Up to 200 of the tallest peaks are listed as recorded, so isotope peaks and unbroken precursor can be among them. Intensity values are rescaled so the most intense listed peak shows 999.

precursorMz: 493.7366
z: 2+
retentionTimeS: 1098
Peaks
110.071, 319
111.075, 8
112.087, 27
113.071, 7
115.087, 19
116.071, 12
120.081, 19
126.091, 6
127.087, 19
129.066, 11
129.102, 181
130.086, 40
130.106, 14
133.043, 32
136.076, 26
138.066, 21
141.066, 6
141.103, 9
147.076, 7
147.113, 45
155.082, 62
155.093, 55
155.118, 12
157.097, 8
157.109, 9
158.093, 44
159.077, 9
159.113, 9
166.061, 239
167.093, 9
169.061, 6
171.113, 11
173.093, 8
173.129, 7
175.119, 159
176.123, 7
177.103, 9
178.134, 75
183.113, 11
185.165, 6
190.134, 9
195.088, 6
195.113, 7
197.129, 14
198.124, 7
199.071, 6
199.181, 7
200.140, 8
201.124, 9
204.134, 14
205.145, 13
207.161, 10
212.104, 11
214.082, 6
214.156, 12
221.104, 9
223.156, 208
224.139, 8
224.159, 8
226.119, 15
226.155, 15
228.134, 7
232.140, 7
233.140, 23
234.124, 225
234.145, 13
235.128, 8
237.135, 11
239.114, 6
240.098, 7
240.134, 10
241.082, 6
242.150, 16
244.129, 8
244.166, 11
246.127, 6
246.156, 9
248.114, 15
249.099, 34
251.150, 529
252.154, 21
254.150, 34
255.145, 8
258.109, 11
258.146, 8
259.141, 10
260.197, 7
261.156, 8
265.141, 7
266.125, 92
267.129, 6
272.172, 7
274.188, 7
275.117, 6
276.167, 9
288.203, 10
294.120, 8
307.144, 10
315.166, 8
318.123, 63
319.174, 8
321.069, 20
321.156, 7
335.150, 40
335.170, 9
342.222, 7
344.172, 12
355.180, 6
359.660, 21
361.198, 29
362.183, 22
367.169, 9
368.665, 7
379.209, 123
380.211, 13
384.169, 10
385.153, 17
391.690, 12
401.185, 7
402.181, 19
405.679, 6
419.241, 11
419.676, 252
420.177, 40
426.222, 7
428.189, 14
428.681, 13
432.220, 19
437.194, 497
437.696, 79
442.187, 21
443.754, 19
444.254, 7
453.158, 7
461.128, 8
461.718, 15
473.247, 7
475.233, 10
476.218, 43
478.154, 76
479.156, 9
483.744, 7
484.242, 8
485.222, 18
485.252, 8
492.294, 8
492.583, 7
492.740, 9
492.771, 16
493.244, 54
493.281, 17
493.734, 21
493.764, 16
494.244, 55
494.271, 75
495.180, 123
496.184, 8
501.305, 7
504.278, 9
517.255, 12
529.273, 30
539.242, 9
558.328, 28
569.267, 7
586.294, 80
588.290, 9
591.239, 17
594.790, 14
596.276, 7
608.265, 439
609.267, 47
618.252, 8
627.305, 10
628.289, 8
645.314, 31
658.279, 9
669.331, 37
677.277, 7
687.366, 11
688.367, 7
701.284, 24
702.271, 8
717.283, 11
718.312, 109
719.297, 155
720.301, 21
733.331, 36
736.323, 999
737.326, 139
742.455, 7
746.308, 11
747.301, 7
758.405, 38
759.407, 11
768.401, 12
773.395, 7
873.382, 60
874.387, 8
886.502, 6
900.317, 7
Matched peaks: y1 +R at 175.119; y2 +C(cam) at 335.150; y4 +LC(cam) at 608.265; y5 +Q at 736.323; y5 2+ at 368.665; y6 +H at 873.382; y6 2+ at 437.194; b2 +LH at 251.150; b3 +Q at 379.209; y1-H2O at 157.109; y1-NH3 at 158.093; y2-NH3 at 318.123; y3-NH3 at 478.154; y4-NH3 at 591.239; y5-NH3 at 719.297; y6-NH3 2+ at 428.681; b2-H2O at 233.140; b3-H2O at 361.198; b3-NH3 at 362.183; a2 at 223.156; parent-NH3 2+ at 485.222; parent 2+ at 493.734; int. QL-CO at 214.156; int. QL at 242.150; int. HQ at 266.125; int. C(cam)C(cam) at 321.069; int. QLC(cam) at 402.181; int. HQLC(cam) at 539.242; Imm-H at 110.071; Imm-R-NH3 at 112.087; Imm-C(cam) at 133.043; Imm-H M+1 at 111.075; y1 M+1 at 176.123; a2 M+1 at 224.159; b2 M+1 at 252.154; int. HQ M+1 at 267.129; b3 M+1 at 380.211; y6 2+ M+1 at 437.696; y3-NH3 M+1 at 479.156; y4 M+1 at 609.267; y5-NH3 M+1 at 720.301; y5 M+1 at 737.326; y6 M+1 at 874.387
Best hit: LHQLC(cam)C(cam)R (confidence 0.99)
PTMs: carbamidomethylation on C5 and carbamidomethylation on C6
Error: +0.1 ppm
Share of listed intensity explained: 57%
Backbone bonds with an ion: 5 of 6
Source protein: Solute carrier family 45 member 3 (SLC45A3, Q96JT2)
Position in protein: 260-266

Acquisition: organism=Homo sapiens. Conditions of this sample: clinical group: histologically normal; time: adult; material: prostate; extract: SDS-PAGE gel protein fractionation; method: gel fractionation, LTQ Orbitrap Elite; fraction: 14. The protease here was trypsin. Fragmentation method: HCD.